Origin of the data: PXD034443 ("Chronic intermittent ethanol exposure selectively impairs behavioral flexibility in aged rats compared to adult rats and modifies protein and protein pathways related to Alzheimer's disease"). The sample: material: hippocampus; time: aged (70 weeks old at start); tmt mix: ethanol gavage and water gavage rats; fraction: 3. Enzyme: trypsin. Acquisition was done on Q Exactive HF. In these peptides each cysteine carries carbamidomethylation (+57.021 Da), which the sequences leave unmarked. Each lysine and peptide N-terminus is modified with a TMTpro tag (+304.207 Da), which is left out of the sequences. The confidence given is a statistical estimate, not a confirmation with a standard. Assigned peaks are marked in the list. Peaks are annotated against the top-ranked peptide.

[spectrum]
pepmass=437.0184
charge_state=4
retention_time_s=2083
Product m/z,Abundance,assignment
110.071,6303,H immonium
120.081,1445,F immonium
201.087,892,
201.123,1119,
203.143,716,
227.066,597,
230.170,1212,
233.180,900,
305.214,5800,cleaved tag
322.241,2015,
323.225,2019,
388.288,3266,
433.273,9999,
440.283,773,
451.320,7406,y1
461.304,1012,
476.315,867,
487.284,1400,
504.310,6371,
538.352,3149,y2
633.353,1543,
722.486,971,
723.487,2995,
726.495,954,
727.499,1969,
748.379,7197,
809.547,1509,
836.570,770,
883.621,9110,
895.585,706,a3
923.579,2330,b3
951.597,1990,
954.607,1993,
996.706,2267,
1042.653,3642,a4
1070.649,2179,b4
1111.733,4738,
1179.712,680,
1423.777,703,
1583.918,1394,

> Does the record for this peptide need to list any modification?
No modifications to list.

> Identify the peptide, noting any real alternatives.
EGKFHSK
Certainty: 98%

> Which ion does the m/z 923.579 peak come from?
The peak at m/z 923.579 is b3: the first 3 residues (EGK), charge 1+.

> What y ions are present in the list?
y1 and y2.

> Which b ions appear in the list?
b3 and b4.